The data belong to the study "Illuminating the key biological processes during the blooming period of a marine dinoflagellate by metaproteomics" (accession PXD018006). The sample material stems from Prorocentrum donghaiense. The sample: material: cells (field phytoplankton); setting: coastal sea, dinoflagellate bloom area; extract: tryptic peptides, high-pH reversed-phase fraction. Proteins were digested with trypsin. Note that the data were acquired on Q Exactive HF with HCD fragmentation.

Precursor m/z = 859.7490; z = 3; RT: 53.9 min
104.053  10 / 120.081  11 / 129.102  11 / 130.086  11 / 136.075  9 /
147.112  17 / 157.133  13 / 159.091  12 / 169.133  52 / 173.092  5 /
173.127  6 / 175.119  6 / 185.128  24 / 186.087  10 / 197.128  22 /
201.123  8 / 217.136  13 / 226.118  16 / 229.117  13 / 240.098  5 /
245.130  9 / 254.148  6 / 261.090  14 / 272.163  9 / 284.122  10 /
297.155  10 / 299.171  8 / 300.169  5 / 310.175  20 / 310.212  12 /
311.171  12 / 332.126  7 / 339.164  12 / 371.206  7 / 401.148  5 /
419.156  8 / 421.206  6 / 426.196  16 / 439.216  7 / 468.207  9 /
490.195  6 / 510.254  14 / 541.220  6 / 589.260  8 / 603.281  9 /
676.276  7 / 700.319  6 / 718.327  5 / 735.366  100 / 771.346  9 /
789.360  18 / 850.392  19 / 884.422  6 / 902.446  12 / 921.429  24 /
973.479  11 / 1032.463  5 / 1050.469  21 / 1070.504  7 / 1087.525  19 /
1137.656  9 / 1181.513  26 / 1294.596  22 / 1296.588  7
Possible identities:
* IASMEAWLANPVLMEADPQAEYK (confidence 0.99)
PTMs: none; Error: -1.5 ppm; Bonds covered: 17 of 22; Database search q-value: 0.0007; Protein match: Aconitase/3-isopropylmalate dehydratase large subunit alpha/beta/alpha domain-containing protein (PCOR1329_LOCUS37197, A0ABN9TAE3); Location: 278-300; Order not fixed by the main ion series: I1-A2, M4-A6, P11-V12, P18-Q19
Matched peaks: imm. M at 104.053; y1-H2O at 129.102; y1-NH3 at 130.086; imm. Y at 136.075; y1 at 147.112; a2 at 157.133; imm. W at 159.091; internal PV-CO at 169.133; b2 at 185.128; internal AN at 186.087; internal PV at 197.128; internal LM-CO at 217.136; internal PQ at 226.118; internal LM at 245.130; b3-H2O at 254.148; internal ME at 261.090; b3 at 272.163; internal ADP at 284.122; internal PQA at 297.155; internal LAN at 299.171; internal WL at 300.169; y2 at 310.175; internal PVL at 310.212; internal NPV at 311.171; internal MEA at 332.126; internal AWL at 371.206; internal ASME at 419.156; y3-H2O at 421.206; internal PQAE at 426.196; y3 at 439.216; y4 at 510.254; internal PQAEY at 589.260; b6 at 603.281; y6 at 735.366; b7-H2O at 771.346; b7 at 789.360; y7 at 850.392; b8-H2O at 884.422; b8 at 902.446; y8 at 921.429; b9 at 973.479; y9-H2O at 1032.463; y9 at 1050.469; b10-NH3 at 1070.504; b10 at 1087.525; y10 at 1181.513; y11 at 1294.596